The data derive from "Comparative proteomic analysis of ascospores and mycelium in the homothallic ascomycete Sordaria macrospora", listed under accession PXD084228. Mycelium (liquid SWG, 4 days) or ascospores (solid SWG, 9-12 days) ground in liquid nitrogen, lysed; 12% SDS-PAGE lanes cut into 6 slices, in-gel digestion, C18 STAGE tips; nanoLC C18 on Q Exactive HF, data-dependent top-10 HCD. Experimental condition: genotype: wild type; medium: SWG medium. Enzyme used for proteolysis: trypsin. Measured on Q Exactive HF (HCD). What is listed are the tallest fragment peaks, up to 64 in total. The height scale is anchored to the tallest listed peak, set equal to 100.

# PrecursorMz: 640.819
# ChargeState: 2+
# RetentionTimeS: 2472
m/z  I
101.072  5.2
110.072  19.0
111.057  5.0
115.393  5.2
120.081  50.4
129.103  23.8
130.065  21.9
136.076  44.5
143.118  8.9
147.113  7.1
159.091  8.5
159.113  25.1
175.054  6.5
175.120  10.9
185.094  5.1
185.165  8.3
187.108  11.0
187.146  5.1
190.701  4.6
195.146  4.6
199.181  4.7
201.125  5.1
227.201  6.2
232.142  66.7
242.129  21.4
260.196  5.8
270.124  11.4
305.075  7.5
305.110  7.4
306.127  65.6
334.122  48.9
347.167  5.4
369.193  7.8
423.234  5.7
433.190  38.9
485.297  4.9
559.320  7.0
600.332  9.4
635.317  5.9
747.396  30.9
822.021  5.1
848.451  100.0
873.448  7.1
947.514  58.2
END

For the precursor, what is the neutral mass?
M = (m/z − 1.00728) × 2 = 1279.623 Da.

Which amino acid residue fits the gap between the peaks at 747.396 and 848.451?
The gap comes to 101.055. The residue that fits is threonine (T), residue mass 101.048.

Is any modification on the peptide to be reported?
Yes, oxidation on M1.

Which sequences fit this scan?
#1 M[Oxidation]WVTSTVLDGR: 99%

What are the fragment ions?
175.12: y1, 232.14: y2, 347.17: y3, 559.32: y5, 747.40: y7, 848.45: y8, 947.51: y9, 334.12: b2, 433.19: b3, 270.12: b2-CH4SO, 369.19: b3-CH4SO, 306.13: a2, 201.13: int. VT, 159.09: imm(W)

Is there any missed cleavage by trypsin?
Count: 0.

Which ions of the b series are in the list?
b2 and b3.

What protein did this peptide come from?
Aromatic-L-amino-acid decarboxylase (SMACR_00940, A0A8S8ZWU6), residues 464 to 474.